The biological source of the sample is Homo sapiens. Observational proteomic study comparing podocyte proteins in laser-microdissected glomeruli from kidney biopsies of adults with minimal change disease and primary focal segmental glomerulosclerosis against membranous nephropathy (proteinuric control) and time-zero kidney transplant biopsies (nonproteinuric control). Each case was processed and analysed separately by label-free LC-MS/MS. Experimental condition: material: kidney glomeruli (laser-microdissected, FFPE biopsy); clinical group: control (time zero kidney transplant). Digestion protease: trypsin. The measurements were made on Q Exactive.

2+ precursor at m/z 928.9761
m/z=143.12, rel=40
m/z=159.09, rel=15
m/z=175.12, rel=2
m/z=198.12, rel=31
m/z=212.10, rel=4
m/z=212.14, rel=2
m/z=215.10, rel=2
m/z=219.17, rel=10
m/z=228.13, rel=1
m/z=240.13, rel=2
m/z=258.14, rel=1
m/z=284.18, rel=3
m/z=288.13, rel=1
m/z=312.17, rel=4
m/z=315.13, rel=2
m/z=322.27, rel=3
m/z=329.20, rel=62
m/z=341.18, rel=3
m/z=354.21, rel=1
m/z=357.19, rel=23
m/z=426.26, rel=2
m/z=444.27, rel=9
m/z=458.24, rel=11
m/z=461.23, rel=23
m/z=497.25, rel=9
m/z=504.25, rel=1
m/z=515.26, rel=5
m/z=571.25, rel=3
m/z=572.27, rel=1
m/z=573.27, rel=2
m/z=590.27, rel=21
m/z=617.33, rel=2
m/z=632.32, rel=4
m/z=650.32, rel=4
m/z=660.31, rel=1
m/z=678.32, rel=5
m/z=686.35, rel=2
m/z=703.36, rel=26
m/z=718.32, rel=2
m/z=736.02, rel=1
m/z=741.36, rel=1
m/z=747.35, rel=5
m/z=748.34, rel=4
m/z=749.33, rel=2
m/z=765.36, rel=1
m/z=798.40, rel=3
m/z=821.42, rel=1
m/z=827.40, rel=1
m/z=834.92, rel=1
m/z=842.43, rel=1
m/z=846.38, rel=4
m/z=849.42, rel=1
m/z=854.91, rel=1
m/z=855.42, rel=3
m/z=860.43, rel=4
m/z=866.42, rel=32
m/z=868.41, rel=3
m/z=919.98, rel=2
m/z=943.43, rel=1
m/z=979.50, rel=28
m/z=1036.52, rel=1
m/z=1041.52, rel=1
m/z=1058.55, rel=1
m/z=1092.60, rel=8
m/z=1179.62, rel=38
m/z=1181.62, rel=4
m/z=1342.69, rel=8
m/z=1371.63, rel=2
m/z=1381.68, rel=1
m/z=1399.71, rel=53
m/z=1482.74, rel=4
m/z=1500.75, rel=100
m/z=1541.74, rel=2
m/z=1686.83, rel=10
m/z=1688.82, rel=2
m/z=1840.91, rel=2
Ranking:
#1 (cam)-LWTGYSLLYLEGQEK	0.80
Fragment ions:
461.23,y4
590.27,y5
703.36,y6
866.42,y7
979.50,y8
1092.60,y9
1179.62,y10
1342.69,y11
1399.71,y12
1500.75,y13
1686.83,y14
357.19,b2
458.24,b3
515.26,b4
678.32,b5
258.14,y2-H2O
572.27,y5-H2O
1482.74,y13-H2O
834.92,y14-H2O(2+)
497.25,b4-H2O
660.31,b5-H2O
747.35,b6-H2O
860.43,b7-H2O
143.12,a1
329.20,a2
650.32,a5
288.13,WT internal
315.13,EGQ internal
159.09,Imm-W